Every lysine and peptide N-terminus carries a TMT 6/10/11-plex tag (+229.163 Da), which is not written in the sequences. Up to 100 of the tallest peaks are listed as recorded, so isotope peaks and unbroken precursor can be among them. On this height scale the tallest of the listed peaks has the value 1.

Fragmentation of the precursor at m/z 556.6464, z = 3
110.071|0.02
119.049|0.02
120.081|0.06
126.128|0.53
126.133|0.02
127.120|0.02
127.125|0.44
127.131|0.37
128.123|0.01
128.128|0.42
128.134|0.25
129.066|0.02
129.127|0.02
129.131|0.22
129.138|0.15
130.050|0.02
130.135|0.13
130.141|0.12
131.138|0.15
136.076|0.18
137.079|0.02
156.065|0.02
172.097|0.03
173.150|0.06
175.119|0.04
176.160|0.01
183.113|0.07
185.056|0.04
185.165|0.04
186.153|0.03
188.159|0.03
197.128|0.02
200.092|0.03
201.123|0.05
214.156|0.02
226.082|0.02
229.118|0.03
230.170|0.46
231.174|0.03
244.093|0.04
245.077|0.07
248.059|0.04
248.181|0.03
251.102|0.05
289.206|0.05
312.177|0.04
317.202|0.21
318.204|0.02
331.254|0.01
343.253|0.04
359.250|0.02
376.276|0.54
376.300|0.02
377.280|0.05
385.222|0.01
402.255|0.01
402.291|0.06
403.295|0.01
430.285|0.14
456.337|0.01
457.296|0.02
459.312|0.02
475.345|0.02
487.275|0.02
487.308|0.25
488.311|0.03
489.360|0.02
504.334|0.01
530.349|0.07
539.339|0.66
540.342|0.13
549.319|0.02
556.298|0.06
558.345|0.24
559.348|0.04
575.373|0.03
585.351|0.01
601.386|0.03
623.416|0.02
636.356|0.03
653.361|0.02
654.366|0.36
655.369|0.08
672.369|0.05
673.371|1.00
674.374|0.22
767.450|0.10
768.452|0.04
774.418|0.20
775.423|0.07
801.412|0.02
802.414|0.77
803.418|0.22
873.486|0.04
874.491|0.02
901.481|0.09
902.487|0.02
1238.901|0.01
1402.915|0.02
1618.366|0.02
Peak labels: tag reporter (126.128), tag reporter (126.133), tag reporter (127.120), tag reporter (127.125), tag reporter (127.131), tag reporter (128.123), tag reporter (128.128), tag reporter (128.134), GA internal (129.066), tag reporter (129.127), tag reporter (129.131), tag reporter (129.138), tag reporter (130.135), tag reporter (130.141), tag reporter (131.138), imm Y (136.076), imm Y isotope (137.079), EV-28 internal (201.123), EV internal (229.118), tag ion (230.170), tag ion isotope (231.174), GAD internal (244.093), DE internal (245.077), a1 (289.206), b1 (317.202), b1 isotope (318.204), y1-17 (359.250), y1 (376.276), y1 isotope (377.280), a2 (402.291), a2 isotope (403.295), b2 (430.285), a3 (459.312), b3 (487.308), b3 isotope (488.311), a4 (530.349), y2 (539.339), y2 isotope (540.342), b4 (558.345), b4 isotope (559.348), y3-18 (636.356), y3 (654.366), y3 isotope (655.369), b5 (673.371), b5 isotope (674.374), y4 (767.450), y4 isotope (768.452), a6 (774.418), a6 isotope (775.423), b6 (802.414), b6 isotope (803.418), a7 (873.486), a7 isotope (874.491), b7 (901.481), b7 isotope (902.487)
Proposed sequence: SLGADEVLDYK
Match confidence: 0.98
Monoisotopic mass: 1666.9183 Da; Precursor error: -0.6 ppm; Share of listed intensity explained: 88%; Backbone bonds with an ion: 10 of 10; Residues whose order the peaks leave open: none

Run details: This one is from Lathyrus oleraceus subsp. oleraceus. Sample details: material: seed protein isolate. Digested with trypsin. MS2 spectra: HCD, acquired on Q Exactive.